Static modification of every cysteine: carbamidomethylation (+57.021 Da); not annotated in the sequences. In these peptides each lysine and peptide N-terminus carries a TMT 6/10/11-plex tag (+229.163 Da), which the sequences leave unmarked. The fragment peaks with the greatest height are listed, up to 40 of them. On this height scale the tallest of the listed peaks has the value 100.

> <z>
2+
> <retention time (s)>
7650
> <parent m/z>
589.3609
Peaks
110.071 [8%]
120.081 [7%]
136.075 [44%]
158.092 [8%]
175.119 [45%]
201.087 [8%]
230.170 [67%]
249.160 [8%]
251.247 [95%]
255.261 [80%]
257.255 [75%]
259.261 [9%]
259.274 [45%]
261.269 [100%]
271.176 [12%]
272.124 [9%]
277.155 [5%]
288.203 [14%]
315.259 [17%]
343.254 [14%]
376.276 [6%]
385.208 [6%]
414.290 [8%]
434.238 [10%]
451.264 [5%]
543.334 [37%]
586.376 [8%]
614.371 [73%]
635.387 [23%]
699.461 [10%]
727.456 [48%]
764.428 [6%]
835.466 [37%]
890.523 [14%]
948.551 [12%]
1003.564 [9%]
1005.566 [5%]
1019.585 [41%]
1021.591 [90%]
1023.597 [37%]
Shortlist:
1. IAEAIYLR	0.99
Mods: only the fixed ones
Chemical formula: C52[13C]4H93N12[15N]O14
Order not shown by the fragments: none
What each peak is: {"614.37": "b4", "230.17": "intact tag", "727.46": "b5", "175.12": "y1", "136.08": "immonium Y", "835.47": "y7", "543.33": "b3", "635.39": "y5", "315.26": "a1", "288.20": "y2", "890.52": "b6", "343.25": "b1", "271.18": "y2-17", "699.46": "a5", "434.24": "y3-17", "272.12": "AEA internal", "586.38": "a4", "414.29": "b2", "158.09": "y1-17", "385.21": "AEAI internal", "764.43": "y6", "451.26": "y3"}

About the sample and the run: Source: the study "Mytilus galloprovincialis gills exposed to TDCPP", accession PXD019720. Sample origin: Mytilus galloprovincialis. The sample: run type: fraction series; material: gills; mixed conditions: control, solvent control (acetone) and TDCPP 10 µg/L at 7 and 28 days; extract: high pH reversed-phase peptide fraction; fraction: fraction 5. Peptides were generated by digestion with trypsin. Measured on LTQ Orbitrap Elite.